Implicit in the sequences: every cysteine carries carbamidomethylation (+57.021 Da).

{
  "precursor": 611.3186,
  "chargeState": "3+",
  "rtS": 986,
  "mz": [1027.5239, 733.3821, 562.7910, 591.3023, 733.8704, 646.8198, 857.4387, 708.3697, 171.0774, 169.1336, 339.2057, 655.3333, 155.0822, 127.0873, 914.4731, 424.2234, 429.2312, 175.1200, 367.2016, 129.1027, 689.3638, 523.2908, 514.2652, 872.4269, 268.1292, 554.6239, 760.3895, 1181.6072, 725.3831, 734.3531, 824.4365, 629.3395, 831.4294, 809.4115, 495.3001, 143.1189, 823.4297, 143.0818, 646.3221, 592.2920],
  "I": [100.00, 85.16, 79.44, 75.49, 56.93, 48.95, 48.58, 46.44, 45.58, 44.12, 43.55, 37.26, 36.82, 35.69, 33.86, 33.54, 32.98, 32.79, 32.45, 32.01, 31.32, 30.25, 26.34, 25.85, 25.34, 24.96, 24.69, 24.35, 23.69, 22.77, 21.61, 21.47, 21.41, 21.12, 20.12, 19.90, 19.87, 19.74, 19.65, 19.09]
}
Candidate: no reliable match
Neutral mass: 1830.934 Da

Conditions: Source organism: Homo sapiens. Conditions of this sample: material: kidney biopsy, formalin-fixed paraffin-embedded; clinical group: focal segmental glomerulosclerosis (children). Digestion protease: trypsin. Data were collected with HCD fragmentation on Q Exactive HF.